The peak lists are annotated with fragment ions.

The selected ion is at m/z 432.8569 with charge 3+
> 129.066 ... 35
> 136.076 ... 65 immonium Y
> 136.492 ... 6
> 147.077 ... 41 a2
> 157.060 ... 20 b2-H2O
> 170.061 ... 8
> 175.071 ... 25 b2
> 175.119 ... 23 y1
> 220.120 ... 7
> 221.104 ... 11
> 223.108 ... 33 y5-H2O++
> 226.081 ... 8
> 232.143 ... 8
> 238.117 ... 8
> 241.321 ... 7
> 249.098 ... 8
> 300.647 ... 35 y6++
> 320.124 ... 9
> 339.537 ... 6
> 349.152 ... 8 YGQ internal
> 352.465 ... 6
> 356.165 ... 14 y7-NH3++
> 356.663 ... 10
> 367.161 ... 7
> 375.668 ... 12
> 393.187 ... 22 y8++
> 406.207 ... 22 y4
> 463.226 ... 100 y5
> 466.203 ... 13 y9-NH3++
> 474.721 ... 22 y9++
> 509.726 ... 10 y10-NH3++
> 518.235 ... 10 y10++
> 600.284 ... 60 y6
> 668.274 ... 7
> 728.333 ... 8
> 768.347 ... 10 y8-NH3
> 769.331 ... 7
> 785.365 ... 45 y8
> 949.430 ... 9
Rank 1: SSSSYGQHGSGSR
Reliability: very high, 99%
Mods: none
Calculated monoisotopic mass: 1295.5491 Da
Error: -0.1 ppm
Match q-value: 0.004
Protein: Hornerin (HRNR, Q86YZ3)
Observed mass: 1295.549 Da
Termini: one end was not made by the enzyme
Order not shown by the fragments: G6-Q7, S10-S12

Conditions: Organism(s): Homo sapiens. Proteolysis: trypsin. The measurements used Q Exactive as the mass spectrometer and HCD for fragmentation.